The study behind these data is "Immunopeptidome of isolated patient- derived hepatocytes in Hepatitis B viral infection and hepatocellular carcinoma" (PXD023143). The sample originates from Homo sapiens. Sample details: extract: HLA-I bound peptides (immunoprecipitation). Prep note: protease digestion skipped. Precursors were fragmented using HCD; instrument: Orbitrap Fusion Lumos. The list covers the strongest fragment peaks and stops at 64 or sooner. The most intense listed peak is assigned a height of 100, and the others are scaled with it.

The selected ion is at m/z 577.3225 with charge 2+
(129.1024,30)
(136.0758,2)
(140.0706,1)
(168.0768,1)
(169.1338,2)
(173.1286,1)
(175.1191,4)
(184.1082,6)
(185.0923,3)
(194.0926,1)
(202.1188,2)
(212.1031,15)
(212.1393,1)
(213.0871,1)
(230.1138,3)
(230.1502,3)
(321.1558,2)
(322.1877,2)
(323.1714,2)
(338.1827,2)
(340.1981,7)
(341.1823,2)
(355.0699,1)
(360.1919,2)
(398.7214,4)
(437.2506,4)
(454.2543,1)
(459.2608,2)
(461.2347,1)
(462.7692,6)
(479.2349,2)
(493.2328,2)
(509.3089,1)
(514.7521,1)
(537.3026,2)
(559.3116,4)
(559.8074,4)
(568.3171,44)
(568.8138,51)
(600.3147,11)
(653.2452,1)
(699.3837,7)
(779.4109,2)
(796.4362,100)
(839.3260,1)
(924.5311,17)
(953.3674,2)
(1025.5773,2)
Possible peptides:
1) QTKPVYVYR - confident
Modifications: none
Calculated mass: 1152.6291 Da
Precursor mass error: +1.1 ppm
Share of listed intensity explained: 81%
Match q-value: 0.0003
From protein: Transcriptional regulator ATRX (ATRX, P46100)
Location: 2156-2164
Measured neutral mass: 1152.630 Da
Order not fixed by the main ion series: none
Labelled peaks: 136.08 = immonium Y | 175.12 = y1 | 202.12 = a2 | 212.10 = b2-H2O | 212.14 = TK-H2O internal | 213.09 = b2-NH3 | 230.11 = b2 | 230.15 = TK internal | 321.16 = y2-NH3 | 338.18 = y2 | 340.20 = b3-H2O | 341.18 = b3-NH3 | 360.19 = PVY internal | 398.72 = y6++ | 437.25 = y3 | 454.25 = y7-NH3++ | 459.26 = PVYV internal | 462.77 = y7++ | 537.30 = b5-NH3 | 568.32 = precursor-H2O++ | 568.81 = precursor-NH3++ | 600.31 = y4 | 699.38 = y5 | 779.41 = y6-NH3 | 796.44 = y6 | 924.53 = y7 | 1025.58 = y8